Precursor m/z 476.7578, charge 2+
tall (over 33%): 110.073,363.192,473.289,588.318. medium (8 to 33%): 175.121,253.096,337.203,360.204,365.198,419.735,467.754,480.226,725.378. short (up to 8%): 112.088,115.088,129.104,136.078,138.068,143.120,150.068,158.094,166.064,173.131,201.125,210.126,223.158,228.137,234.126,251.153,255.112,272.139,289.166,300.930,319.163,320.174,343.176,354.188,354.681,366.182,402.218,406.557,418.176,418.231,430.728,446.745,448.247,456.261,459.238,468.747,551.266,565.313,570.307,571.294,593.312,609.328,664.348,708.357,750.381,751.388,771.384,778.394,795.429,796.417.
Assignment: GGLHDLANR, almost certain, 99%
Modified residues: none
Precursor error: +13.0 ppm
Matched intensity: 89%
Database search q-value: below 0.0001
Residues the ladder does not order: none
Labelled peaks: 363.192 is y6^2+; 588.318 is y5; 110.073 is immonium H; 473.289 is y4; 725.378 is y6; 337.203 is a4; 360.204 is y3; 467.754 is p-H2O^2+; 365.198 is b4; 253.096 is int. HD; 175.121 is y1; 480.226 is b5; 419.735 is y7^2+; 448.247 is y8^2+; 593.312 is b6; 251.153 is int. LH; 289.166 is y2; 664.348 is b7; 354.681 is y6-NH3^2+; 571.294 is y5-NH3; 366.182 is int. LHD; 158.094 is y1-NH3; 272.139 is y2-NH3; 354.188 is y6-H2O^2+; 223.158 is int. LH-CO; 112.088 is immonium R-NH3; 565.313 is a6; 778.394 is b8; 210.126 is b3-H2O; 228.137 is b3; 708.357 is y6-NH3; 456.261 is y4-NH3; 343.176 is y3-NH3; 570.307 is y5-H2O

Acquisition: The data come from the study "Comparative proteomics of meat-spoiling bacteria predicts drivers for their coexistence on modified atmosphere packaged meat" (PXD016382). Sample conditions: material: bacterial cells; medium: meat simulation medium; time: exponential growth phase. The digest was prepared with trypsin. Instrument: Q Exactive HF-X, HCD.